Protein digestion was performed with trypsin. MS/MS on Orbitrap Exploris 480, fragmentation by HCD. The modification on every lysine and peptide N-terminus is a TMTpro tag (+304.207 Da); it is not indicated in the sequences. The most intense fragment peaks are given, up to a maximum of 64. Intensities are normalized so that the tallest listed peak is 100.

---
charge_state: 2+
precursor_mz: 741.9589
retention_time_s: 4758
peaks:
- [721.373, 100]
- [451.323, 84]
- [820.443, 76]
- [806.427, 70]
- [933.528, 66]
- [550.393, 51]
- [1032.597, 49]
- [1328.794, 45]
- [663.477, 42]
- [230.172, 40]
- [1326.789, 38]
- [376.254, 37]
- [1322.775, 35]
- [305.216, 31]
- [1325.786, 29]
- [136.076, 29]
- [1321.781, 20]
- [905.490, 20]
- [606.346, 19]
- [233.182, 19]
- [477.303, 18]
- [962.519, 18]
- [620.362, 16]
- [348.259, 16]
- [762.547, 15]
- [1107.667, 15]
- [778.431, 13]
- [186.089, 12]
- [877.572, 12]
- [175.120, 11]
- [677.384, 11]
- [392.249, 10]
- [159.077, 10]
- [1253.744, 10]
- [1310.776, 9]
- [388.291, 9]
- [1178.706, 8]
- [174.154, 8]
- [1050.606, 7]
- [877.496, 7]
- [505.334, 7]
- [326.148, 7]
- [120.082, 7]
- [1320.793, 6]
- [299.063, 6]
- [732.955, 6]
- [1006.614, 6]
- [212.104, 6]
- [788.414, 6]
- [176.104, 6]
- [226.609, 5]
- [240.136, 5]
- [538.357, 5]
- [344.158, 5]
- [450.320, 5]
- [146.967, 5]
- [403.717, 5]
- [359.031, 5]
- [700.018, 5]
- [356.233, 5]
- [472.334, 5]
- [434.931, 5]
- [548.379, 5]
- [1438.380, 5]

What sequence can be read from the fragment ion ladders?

Precursor m/z = 741.9589, charge = 2+, neutral mass = 1481.903 Da.

y-ion ladder, read starting at the C-terminus, from H2O plus a proton (19.018):
y1 451.323: +432.305 = K(+304.21)
y2 550.393: +99.070 = V
y3 663.477: +113.084 = L/I
y4 762.547: +99.070 = V
y5 877.572: +115.025 = D
y6 1006.614: +129.042 = E
y7 1107.667: +101.053 = T
What is left from the last y ion to MH+: 375.24 = A with the terminal +304.21

From the N-terminus, the b series, with one proton (1.007) as its origin:
b1 376.254: +375.247 = A with the terminal +304.21
b2 477.303: +101.049 = T
b3 606.346: +129.043 = E
b4 721.373: +115.027 = D
b5 820.443: +99.070 = V
b6 933.528: +113.085 = L/I
b7 1032.597: +99.069 = V
MH+ - H2O - last b ion: 432.30 = K(+304.21)

So the match is ATEDVLVK, and its mass works out to 1481.895 Da. The masses do not tell L from I, so that choice is not read from the ladders.

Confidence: 99%
Annotated peaks: 305.216: tag ion; 348.259: a1; 376.254: b1; 451.323: y1; 477.303: b2; 550.393: y2; 606.346: b3; 663.477: y3; 721.373: b4; 732.955: prec-H2O++; 762.547: y4; 820.443: b5; 877.572: y5; 933.528: b6; 1006.614: y6; 1032.597: b7; 1107.667: y7